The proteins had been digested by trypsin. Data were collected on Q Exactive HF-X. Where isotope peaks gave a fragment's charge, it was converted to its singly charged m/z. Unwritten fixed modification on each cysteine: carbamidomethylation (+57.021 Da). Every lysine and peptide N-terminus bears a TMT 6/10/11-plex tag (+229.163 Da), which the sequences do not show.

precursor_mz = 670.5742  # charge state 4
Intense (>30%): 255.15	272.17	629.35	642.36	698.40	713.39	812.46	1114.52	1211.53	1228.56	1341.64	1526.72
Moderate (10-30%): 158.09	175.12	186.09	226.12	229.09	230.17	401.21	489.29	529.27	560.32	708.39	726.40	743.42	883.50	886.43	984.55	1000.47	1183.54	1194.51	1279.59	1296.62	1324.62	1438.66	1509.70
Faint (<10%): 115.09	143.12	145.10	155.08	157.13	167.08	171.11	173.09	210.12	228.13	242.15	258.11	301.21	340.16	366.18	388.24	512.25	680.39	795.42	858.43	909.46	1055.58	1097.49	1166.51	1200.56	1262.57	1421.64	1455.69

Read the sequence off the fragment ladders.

A neutral mass of 2678.268 Da follows from the precursor at m/z 670.5742 with charge 4+.

y ladder, read from the C-terminal end, beginning with water plus a proton (19.018):
y1 175.12: +156.10 = R
y2 272.17: +97.05 = P
y3 401.21: +129.04 = E
y4 529.27: +128.06 = Q
y5 642.36: +113.09 = L/I
y6 713.39: +71.03 = A
y7 812.46: +99.07 = V
y8 883.50: +71.04 = A
y9 984.55: +101.05 = T
y10 1055.58: +71.03 = A
Gap from the last y ion to MH+: 1623.69 = a gap (residues unknown)

Series: b; read from: N-terminus; start: a proton (1.007):
b1 301.21: +300.20 = A with the terminal +229.16
b2 388.24: +87.03 = S
b3 489.29: +101.05 = T
b4 560.32: +71.03 = A

Given the precursor mass, the b ion at 560.32 and the y ion at 1055.58 break bonds that are 1064.38 apart: a gap (residues unknown)

These singly charged ions give only part of the sequence: ASTA{1064.38}ATAVALQEPR. Read L as L or I.

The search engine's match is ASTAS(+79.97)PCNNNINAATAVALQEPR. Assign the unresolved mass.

S(+79.97)PC(+57.02)NNNINA accounts for the 1064.38 gap (calc. 1064.375).
Peptide mass: 2678.269 Da (calculated).

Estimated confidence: 99%
Ion assignments: 143.12 -> int. AV-CO | 145.10 -> int. TA-CO | 155.08 -> int. TA-H2O | 158.09 -> y1-NH3 | 171.11 -> int. AV | 173.09 -> int. TA | 175.12 -> y1 | 186.09 -> int. NA | 228.13 -> int. NI | 229.09 -> int. NN | 230.17 -> intact tag | 242.15 -> int. LQ | 255.15 -> y2-NH3 | 258.11 -> int. QE | 272.17 -> y2 | 301.21 -> b1 | 388.24 -> b2 | 401.21 -> y3 | 489.29 -> b3 | 512.25 -> y4-NH3 | 529.27 -> y4 | 560.32 -> b4 | 629.35 -> b5-H3PO4 | 642.36 -> y5 | 713.39 -> y6 | 726.40 -> b6-H3PO4 | 812.46 -> y7 | 883.50 -> y8 | 886.43 -> b7-H3PO4 | 984.55 -> y9 | 1000.47 -> b8-H3PO4 | 1055.58 -> y10 | 1114.52 -> b9-H3PO4 | 1228.56 -> b10-H3PO4 | 1341.64 -> b11-H3PO4 | 1455.69 -> b12-H3PO4 | 1526.72 -> b13-H3PO4